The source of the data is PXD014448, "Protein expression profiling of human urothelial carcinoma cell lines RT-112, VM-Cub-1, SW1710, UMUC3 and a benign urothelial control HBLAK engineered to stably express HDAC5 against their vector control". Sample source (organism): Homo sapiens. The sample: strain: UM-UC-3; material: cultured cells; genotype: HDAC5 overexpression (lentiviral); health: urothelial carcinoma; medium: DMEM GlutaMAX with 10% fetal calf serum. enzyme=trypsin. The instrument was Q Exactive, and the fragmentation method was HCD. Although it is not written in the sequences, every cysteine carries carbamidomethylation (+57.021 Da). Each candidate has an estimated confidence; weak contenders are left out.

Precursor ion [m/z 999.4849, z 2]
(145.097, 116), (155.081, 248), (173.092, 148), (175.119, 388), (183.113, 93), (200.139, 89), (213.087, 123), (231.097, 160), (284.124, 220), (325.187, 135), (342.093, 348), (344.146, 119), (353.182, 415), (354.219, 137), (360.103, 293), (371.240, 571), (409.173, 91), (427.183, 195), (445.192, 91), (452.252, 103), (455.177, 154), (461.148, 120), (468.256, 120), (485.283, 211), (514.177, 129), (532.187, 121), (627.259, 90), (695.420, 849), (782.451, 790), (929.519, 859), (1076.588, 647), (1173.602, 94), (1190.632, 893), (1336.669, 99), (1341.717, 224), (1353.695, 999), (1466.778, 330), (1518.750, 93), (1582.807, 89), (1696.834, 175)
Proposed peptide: ATEN(+0.98)DIYNFFSPLNPVR
Reliability: highly likely, 95%
Chemical formula: C91H132N22O29; Matched intensity: 84%; Neutral mass: 1996.955 Da; Order not fixed by the main ion series: A1-T2, N4-D5, P12-L13, P15-V16
Peak labels:
(145.097, 116) "a_2", (155.081, 248) "b_2-18", (173.092, 148) "b_2", (175.119, 388) "y_1", (183.113, 93) "none", (200.139, 89) "none", (213.087, 123) "TE-18 internal", (231.097, 160) "TE internal", (284.124, 220) "b_3-18", (325.187, 135) "PLN internal", (342.093, 348) "EN(+0.98)D-18 internal", (344.146, 119) "N(+0.98)DI internal", (353.182, 415) "none", (354.219, 137) "none", (360.103, 293) "EN(+0.98)D internal", (371.240, 571) "y_3", (409.173, 91) "none", (427.183, 195) "none", (445.192, 91) "none", (452.252, 103) "none", (455.177, 154) "none", (461.148, 120) "TEN(+0.98)D internal", (468.256, 120) "y_4-17", (485.283, 211) "y_4", (514.177, 129) "b_5-18", (532.187, 121) "b_5", (627.259, 90) "b_6-18", (695.420, 849) "y_6", (782.451, 790) "y_7", (929.519, 859) "y_8", (1076.588, 647) "y_9", (1173.602, 94) "y_10-17", (1190.632, 893) "y_10", (1336.669, 99) "y_11-17", (1341.717, 224) "none", (1353.695, 999) "y_11", (1466.778, 330) "y_12", (1518.750, 93) "none", (1582.807, 89) "none", (1696.834, 175) "y_14"